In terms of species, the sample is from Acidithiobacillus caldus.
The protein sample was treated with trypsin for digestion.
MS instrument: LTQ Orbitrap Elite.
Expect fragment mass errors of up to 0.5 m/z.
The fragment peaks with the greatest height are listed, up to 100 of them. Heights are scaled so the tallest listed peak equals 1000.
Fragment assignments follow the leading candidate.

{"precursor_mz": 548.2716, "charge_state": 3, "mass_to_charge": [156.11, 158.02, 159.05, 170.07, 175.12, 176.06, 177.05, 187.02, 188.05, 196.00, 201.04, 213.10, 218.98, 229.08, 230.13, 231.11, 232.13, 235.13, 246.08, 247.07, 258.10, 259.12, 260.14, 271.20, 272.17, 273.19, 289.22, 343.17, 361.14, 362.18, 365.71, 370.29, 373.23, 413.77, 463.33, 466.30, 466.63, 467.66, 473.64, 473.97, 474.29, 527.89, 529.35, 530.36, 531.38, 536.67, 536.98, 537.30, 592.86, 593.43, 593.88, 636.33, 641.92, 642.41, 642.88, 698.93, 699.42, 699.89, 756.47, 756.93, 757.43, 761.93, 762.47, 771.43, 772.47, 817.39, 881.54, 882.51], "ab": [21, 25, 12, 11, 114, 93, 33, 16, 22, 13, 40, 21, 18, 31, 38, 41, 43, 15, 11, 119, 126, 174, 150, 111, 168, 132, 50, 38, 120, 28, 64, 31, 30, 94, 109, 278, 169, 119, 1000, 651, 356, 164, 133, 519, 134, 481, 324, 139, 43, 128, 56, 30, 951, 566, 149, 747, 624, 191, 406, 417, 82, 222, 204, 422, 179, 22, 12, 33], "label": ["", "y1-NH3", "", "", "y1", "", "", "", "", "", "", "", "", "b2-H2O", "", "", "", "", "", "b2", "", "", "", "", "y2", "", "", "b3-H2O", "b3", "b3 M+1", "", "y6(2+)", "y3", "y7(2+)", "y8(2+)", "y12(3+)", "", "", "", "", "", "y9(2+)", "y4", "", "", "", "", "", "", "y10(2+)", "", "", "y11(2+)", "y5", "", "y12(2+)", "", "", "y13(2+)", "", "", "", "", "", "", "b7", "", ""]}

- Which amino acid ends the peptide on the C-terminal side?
  Arginine, symbol R.

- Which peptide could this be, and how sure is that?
  MDNPMEVSPIRTPR (99%)

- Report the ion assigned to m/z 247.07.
  mz=247.07; ion=b2; description=the first 2 residues (MD), charge 1+